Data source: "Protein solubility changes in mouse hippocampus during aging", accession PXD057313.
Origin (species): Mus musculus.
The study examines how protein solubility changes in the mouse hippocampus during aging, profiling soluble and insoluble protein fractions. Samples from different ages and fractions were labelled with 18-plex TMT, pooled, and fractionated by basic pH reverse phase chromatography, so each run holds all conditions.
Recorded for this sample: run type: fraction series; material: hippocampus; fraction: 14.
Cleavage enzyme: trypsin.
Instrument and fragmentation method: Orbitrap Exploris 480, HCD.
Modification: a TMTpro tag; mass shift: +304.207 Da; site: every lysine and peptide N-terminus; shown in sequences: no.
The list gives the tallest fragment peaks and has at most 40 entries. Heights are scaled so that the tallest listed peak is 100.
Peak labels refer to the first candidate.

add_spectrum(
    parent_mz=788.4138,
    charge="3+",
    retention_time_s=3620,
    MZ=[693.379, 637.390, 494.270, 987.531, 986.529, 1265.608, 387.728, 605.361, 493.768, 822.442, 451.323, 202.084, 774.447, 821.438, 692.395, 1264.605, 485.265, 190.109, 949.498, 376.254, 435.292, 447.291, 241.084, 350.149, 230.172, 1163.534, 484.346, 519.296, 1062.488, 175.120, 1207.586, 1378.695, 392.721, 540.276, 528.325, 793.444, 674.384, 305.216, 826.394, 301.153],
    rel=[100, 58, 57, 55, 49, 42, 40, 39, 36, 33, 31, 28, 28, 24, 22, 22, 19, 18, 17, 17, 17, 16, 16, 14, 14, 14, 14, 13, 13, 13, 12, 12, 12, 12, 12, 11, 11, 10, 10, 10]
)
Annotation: cleaved tag at 305.216, int(PDH) at 350.149, b1 at 376.254, y4(2+) at 387.728, b2 at 447.291, y1 at 451.323, y6(2+) at 493.768, b4 at 605.361, y3 at 637.390, b5-18 at 674.384, b5 at 692.395, y4 at 774.447, a6 at 793.444, b6 at 821.438, b7 at 949.498, y6 at 986.529, y6 isotope at 987.531, b9 at 1207.586, b10 at 1264.605
Possible peptides:
1. AAGTSEQEEGIPDHGEK	good
Molecular formula: C87[13C]14H161N23[15N]4O37
Mass error: +12.6 ppm
Intensity explained: 52%
Cleavages seen: 12 of 16
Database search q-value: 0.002
Residues whose order the peaks leave open: G3-T4, P12-D13, G15-E16